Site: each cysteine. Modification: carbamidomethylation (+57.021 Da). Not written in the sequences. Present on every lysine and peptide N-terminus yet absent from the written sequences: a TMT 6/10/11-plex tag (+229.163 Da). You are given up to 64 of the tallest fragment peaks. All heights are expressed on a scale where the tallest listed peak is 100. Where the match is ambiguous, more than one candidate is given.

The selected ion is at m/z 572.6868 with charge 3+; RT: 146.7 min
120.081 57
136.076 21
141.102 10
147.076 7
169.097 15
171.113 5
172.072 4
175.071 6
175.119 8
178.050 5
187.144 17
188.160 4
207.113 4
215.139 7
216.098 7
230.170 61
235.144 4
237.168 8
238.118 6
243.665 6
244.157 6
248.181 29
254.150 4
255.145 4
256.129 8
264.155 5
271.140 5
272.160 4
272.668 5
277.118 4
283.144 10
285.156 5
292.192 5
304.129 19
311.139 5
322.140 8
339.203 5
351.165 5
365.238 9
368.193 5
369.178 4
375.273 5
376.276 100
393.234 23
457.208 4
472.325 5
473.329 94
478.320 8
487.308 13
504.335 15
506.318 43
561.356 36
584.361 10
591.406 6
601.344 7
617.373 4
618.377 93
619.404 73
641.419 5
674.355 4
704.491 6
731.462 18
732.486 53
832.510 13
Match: YILIPASQQPK [secure]
Calculated monoisotopic mass: 1715.0387 Da
Backbone bonds with an ion: 6 of 10
Protein match: Indoleamine 2,3-dioxygenase 1 (IDO1, P14902)
Position in protein: 353-363
Neutral mass: 1715.039 Da
Order not shown by the fragments: P5-Q9
Peak assignments:
  136.076 immonium Y
  141.102 int PA-CO
  169.097 int PA
  216.098 int SQ
  230.170 tag ion
  237.168 y2^2
  238.118 int PAS-H2O
  256.129 int PAS
  365.238 a1
  376.276 y1
  393.234 b1
  473.329 y2
  478.320 a2
  506.318 b2
  584.361 y3-NH3
  591.406 a3
  619.404 b3
  704.491 a4
  732.486 b4

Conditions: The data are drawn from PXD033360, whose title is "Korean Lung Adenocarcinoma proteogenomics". Biological source: Homo sapiens. Conditions of this sample: material: lung tissue; clinical group: never-smoker lung adenocarcinoma without EGFR or ALK alteration; extract: tryptic peptides, high-pH reversed-phase fraction, global proteome; fraction: 2. Protease: trypsin. Run on Q Exactive, fragmented with HCD.